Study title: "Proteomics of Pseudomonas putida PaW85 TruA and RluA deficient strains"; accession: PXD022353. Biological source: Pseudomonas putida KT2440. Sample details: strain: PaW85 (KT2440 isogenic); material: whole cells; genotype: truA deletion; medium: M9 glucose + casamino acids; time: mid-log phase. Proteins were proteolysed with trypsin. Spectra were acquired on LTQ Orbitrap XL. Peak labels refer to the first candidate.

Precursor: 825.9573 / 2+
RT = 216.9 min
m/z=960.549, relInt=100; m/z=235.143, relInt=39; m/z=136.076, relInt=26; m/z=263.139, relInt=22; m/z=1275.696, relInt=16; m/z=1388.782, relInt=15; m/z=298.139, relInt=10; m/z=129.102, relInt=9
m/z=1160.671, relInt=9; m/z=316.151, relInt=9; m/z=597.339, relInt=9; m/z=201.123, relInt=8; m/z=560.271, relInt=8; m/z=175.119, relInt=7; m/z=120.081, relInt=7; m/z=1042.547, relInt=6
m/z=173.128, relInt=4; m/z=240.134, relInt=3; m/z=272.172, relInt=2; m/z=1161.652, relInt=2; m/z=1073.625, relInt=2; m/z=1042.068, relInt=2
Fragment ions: 136.076 [imm Y], 173.128 [SI-CO internal], 175.119 [y1], 201.123 [SI internal], 235.143 [a2], 263.139 [b2], 298.139 [IDS-H2O internal], 316.151 [IDS internal], 560.271 [b5-H2O], 960.549 [y8], 1073.625 [y9], 1160.671 [y10], 1275.696 [y11], 1388.782 [y12]
Peptide candidates:
1. YVIDSIPIYVIAER (prob. 90%)
Mods: none | Elemental formula: C78H123N17O22 | Calculated mass: 1649.9029 Da | Intensity explained: 88% | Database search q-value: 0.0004 | Protein: Type I restriction enzyme EcoAI R protein (hsdR, Q88DS9) | Residues: 601-614 | Residues whose order the peaks leave open: Y1-V2, P7-E13